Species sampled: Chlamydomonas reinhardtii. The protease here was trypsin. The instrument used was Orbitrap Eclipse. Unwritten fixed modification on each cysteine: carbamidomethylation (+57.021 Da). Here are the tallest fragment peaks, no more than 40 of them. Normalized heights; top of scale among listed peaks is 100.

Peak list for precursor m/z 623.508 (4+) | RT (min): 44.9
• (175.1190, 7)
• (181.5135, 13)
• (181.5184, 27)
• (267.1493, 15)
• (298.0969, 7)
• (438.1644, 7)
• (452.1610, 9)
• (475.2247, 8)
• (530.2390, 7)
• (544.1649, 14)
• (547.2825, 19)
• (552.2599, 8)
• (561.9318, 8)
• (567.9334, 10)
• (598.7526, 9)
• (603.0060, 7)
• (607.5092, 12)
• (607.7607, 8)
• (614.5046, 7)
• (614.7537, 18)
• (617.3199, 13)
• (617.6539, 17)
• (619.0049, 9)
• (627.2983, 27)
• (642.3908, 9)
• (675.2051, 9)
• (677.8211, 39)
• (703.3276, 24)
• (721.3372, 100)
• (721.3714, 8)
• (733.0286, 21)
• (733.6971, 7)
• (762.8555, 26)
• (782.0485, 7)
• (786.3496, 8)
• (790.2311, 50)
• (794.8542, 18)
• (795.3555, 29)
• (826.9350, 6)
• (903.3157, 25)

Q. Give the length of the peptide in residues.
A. It contains 19 residues.

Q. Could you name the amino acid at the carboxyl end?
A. Arginine [R].

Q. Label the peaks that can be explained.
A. {"175.1190": "y1+", "547.2825": "y8++", "627.2983": "y9++", "677.8211": "y10++", "721.3372": "y11++", "794.8542": "y12++", "530.2390": "y12+++", "567.9334": "y13+++", "298.0969": "b2+", "544.1649": "b4+", "675.2051": "b5+", "790.2311": "b6+", "903.3157": "b7+", "452.1610": "b7++", "762.8555": "y12-CH4SO++", "607.5092": "parent-CH4SO++++", "619.0049": "parent-H2O++++", "607.7607": "parent-CH4SO++++ iso1", "795.3555": "y12++ iso1"}

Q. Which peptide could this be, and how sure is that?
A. CHDMMDLM(ox)STCMQFNRLER
Confidence: firm, 99%
Other candidates: nothing close

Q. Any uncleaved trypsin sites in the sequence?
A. Yes, 1: after R16.